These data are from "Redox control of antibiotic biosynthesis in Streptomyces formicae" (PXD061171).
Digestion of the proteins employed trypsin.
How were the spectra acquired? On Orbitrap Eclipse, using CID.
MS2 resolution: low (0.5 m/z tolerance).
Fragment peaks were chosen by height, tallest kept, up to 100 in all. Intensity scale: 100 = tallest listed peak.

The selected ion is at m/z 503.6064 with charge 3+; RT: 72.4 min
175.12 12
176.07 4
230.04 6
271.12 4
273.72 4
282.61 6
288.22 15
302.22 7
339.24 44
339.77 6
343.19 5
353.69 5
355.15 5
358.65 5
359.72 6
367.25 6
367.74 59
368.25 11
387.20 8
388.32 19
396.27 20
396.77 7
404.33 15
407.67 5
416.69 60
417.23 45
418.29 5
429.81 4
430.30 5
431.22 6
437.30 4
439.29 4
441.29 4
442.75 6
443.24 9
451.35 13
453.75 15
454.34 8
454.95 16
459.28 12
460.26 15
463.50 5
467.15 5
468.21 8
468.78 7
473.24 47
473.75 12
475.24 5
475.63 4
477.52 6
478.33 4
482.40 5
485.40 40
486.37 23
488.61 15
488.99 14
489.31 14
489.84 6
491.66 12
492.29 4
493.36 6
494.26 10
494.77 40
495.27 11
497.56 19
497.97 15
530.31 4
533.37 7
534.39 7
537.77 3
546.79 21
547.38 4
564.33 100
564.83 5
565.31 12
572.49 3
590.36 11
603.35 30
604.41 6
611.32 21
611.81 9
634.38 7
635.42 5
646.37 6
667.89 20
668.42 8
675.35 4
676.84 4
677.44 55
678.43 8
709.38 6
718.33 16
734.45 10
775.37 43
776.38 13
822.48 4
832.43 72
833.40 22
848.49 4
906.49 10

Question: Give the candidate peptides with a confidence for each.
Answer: [TMTpro]-STALGGDWELR, probability 0.99

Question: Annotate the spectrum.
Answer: 175.12 [y(1)], 288.22 [y(2)], 339.24 [b(4)++], 359.72 [y(5)++], 367.74 [b(5)++], 388.32 [y(6)++], 396.27 [b(6)++], 416.69 [y(7)++], 417.23 [y(3)], 418.29 [y(3) isotope], 453.75 [b(7)++], 473.24 [y(8)++], 475.24 [b(2)-H2O], 493.36 [b(2)], 497.56 [p-H2O+++], 546.79 [b(8)++], 564.33 [b(3)], 603.35 [y(4)], 604.41 [y(4) isotope], 611.32 [b(9)++], 667.89 [b(10)++], 677.44 [b(4)], 678.43 [b(4) isotope], 718.33 [y(5)], 734.45 [b(5)], 775.37 [y(6)], 776.38 [y(6) isotope], 832.43 [y(7)], 833.40 [y(7) isotope], 906.49 [b(7)]

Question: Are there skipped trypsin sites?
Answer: Zero.

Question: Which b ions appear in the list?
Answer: b2, b3, b4, b5, b6, b7, b8, b9 and b10.

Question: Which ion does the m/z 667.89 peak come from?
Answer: m/z 667.89, ion b(10)++, the first 10 residues (STALGGDWEL), charge 2+.